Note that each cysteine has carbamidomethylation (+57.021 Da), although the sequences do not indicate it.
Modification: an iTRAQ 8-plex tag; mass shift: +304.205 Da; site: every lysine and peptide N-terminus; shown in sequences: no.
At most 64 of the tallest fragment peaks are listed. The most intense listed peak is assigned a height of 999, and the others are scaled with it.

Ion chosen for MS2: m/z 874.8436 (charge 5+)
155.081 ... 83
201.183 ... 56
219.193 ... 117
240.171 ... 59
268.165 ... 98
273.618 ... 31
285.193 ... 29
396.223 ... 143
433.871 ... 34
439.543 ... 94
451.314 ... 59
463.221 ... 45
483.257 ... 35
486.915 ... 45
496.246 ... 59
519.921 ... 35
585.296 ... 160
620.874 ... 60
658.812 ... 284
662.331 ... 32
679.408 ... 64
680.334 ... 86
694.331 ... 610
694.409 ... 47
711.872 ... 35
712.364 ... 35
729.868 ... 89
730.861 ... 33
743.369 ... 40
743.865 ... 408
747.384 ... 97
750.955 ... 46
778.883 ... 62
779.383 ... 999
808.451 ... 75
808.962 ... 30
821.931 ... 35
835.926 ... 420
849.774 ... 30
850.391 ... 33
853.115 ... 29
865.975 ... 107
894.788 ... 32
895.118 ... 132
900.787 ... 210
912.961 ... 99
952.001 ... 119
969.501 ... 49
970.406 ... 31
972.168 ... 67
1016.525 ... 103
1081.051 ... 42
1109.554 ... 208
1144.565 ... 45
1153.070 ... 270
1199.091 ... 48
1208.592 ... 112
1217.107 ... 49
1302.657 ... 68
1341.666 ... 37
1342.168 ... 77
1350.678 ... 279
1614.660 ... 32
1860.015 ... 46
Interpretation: GRGGTTGYDM[Oxidation]AVALPGLQSGEEGDDDLFKENNK - 99%
Monoisotopic mass: 4369.1900 Da
Mass error: -1.9 ppm
Share of listed intensity explained: 76%
Bonds covered: 20 of 32
Order taken from the database: G1-D9, P15-G16, G23-D24
Identified fragments: int PG (155.08); int LPG (268.17); int PGLQ (396.22); y1 (451.31); int PGLQS (483.26); b9(2+) (585.30); y5(2+) (620.87); b10(2+) (658.81); y3 (679.41); b11(2+) (694.33); y6(2+) (694.41); b12(2+) (743.87); y7(2+) (750.96); b13(2+) (779.38); y4 (808.45); b14(2+) (835.93); y9(2+) (865.98); y19(3+) (900.79); b16(2+) (912.96); y11(2+) (952.00); b17(2+) (969.50); y12(2+) (1016.53); y13(2+) (1081.05); y14(2+) (1109.55); y15-NH3(2+) (1144.57); y15(2+) (1153.07); y16-NH3(2+) (1208.59); y16(2+) (1217.11); y19-H2O(2+) (1341.67); y19-NH3(2+) (1342.17); y19(2+) (1350.68)

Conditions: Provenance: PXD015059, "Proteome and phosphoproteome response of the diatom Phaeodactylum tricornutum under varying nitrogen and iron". The origin of the sample is Phaeodactylum tricornutum. Recorded for this sample: material: cells; fraction: fraction 3. Mass spectrometer used: LTQ Orbitrap Velos.